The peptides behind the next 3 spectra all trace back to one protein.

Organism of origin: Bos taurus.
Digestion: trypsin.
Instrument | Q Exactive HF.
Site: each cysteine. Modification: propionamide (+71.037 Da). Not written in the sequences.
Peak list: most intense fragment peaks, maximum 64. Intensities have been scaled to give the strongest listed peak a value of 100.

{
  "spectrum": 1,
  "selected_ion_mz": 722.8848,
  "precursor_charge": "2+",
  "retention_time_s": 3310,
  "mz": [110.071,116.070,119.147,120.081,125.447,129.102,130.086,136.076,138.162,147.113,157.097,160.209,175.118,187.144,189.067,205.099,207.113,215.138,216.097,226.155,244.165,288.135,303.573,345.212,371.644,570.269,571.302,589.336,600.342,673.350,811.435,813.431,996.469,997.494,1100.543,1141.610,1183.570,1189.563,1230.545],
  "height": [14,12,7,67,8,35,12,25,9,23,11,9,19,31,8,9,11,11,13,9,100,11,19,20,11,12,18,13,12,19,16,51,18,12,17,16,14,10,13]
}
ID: VGFTNISHMLTPK (99%)
Identified fragments: 110.071 -> Imm-H | 120.081 -> Imm-F | 129.102 -> a2 | 130.086 -> y1-NH3 | 147.113 -> y1 | 157.097 -> b2 | 187.144 -> int LT-CO | 205.099 -> int GF | 215.138 -> int LT | 216.097 -> int TN | 226.155 -> y2-H2O | 244.165 -> y2 | 345.212 -> y3 | 571.302 -> y10++ | 589.336 -> y5 | 673.350 -> y12++ | 813.431 -> y7 | 1100.543 -> b10 | 1141.610 -> y10

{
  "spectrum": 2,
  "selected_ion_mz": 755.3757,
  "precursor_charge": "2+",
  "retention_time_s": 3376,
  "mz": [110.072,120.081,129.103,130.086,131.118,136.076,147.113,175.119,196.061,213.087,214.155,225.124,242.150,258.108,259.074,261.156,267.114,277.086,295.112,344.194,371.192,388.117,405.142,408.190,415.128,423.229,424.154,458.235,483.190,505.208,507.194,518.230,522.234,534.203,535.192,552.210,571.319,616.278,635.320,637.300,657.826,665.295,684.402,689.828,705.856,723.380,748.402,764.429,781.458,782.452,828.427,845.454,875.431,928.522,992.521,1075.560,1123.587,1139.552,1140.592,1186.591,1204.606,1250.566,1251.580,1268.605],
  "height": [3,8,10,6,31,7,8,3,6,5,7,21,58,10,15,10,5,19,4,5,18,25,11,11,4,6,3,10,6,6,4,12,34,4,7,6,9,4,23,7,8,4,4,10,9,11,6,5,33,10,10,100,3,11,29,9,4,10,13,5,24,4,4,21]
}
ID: IQEM(ox)FPLLNM(ox)NK (99%)
Identified fragments: 120.081 -> Imm-F | 129.103 -> y1-H2O | 130.086 -> y1-NH3 | 147.113 -> y1 | 214.155 -> a2 | 225.124 -> b2-NH3 | 242.150 -> b2 | 258.108 -> int QE | 259.074 -> int EM(ox)-H2O | 261.156 -> y2 | 267.114 -> int M(ox)F-CO | 277.086 -> int EM(ox) | 295.112 -> int M(ox)F | 344.194 -> y3-CH4SO | 371.192 -> b3 | 405.142 -> int QEM(ox) | 408.190 -> y3 | 423.229 -> y7++ | 424.154 -> int EM(ox)F | 458.235 -> y4-CH4SO | 505.208 -> y4-NH3 | 518.230 -> b4 | 522.234 -> y4 | 552.210 -> int QEM(ox)F | 571.319 -> y5-CH4SO | 635.320 -> y5 | 637.300 -> a5 | 665.295 -> b5 | 684.402 -> y6-CH4SO | 689.828 -> y11-H2O++ | 723.380 -> p-CH4SO++ | 748.402 -> y6 | 781.458 -> y7-CH4SO | 828.427 -> y7-NH3 | 845.454 -> y7 | 875.431 -> b7 | 928.522 -> y8-CH4SO | 992.521 -> y8 | 1075.560 -> y9-CH4SO | 1139.552 -> y9 | 1204.606 -> y10-CH4SO | 1251.580 -> y10-NH3 | 1268.605 -> y10

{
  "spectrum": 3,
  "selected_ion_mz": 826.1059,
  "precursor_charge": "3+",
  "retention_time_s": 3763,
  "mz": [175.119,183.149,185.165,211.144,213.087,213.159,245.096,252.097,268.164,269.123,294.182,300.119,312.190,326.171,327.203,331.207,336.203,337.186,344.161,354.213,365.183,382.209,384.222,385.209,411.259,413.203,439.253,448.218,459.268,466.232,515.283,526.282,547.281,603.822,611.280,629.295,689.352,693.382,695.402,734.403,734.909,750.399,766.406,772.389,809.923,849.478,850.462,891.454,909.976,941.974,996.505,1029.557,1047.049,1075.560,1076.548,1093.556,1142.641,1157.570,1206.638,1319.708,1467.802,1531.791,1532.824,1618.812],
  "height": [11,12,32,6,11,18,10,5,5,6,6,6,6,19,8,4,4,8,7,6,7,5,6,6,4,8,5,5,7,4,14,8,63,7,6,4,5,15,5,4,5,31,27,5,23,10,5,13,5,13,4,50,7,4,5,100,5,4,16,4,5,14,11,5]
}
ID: IVNGPITYSPDILPM(ox)VGPHQGVR (99%)
Identified fragments: 175.119 -> y1 | 183.149 -> int PI-CO | 185.165 -> a2 | 211.144 -> int PI | 213.087 -> int PD | 213.159 -> b2 | 245.096 -> int PM(ox) | 268.164 -> int GPI | 269.123 -> int NGP | 294.182 -> int PIT-H2O | 300.119 -> int SPD | 312.190 -> int PIT | 326.171 -> int PDI | 327.203 -> b3 | 331.207 -> y3 | 344.161 -> int PM(ox)V | 382.209 -> int NGPI | 384.222 -> b4 | 413.203 -> int SPDI | 439.253 -> int PDIL | 459.268 -> y4 | 515.283 -> y10-CH4SO++ | 547.281 -> y10++ | 603.822 -> y11++ | 693.382 -> y6 | 695.402 -> b7 | 734.403 -> y14-CH4SO++ | 734.909 -> y14-CH4SO++ 13C | 750.399 -> y7 | 766.406 -> y14++ | 809.923 -> y15++ | 849.478 -> y8 | 891.454 -> y16++ | 909.976 -> y17-CH4SO++ | 941.974 -> y17++ | 996.505 -> y9 | 1029.557 -> y10-CH4SO | 1047.049 -> y19++ | 1075.560 -> y20++ | 1076.548 -> y10-NH3 | 1093.556 -> y10 | 1142.641 -> y11-CH4SO | 1157.570 -> b11 | 1206.638 -> y11 | 1319.708 -> y12 | 1467.802 -> y14-CH4SO | 1531.791 -> y14 | 1618.812 -> y15

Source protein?
Dimethylglycine dehydrogenase (DMGDH, F1MDJ6).

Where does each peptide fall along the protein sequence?
IQEMFPLLNMNK (169-180), IVNGPITYSPDILPMVGPHQGVR (367-389), VGFTNISHMLTPK (562-574).

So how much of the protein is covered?
Covered residues: 48/899 (5%).